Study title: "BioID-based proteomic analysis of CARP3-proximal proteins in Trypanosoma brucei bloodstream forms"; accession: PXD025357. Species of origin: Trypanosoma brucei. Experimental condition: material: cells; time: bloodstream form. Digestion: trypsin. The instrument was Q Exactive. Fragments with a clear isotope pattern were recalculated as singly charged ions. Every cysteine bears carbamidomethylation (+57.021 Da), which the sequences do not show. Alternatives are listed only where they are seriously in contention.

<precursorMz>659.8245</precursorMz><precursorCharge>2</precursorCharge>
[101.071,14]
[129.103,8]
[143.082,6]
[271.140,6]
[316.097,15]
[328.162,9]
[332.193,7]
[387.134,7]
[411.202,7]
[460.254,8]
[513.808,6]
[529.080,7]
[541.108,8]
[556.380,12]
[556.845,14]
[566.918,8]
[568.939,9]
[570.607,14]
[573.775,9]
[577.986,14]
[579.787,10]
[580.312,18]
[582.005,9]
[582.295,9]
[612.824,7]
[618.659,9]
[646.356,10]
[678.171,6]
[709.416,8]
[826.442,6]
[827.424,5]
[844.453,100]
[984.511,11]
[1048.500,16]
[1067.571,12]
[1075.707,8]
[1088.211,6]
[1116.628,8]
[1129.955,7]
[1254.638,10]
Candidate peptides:
* AAQGM(ox)PTSVQNAK, probability 0.99
PTMs: oxidation on M5 | Elemental formula: C53H91N17O20S | Mass error: -0.2 ppm | Explained intensity: 48% | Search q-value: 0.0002 | Neutral mass: 1317.634 Da | Order taken from the database: P6-T7, S8-V9, N11-K13
Annotated peaks:
* 332.193 = y3
* 460.254 = y4
* 646.356 = y6
* 844.453 = y8
* 1048.500 = y10
* 143.082 = b2
* 271.140 = b3
* 328.162 = b4
* 129.103 = y1-18
* 826.442 = y8-18
* 827.424 = y8-17
* 984.511 = y10-64
* 579.787 = y11-18^2
* 411.202 = b5-64
* 101.071 = imm Q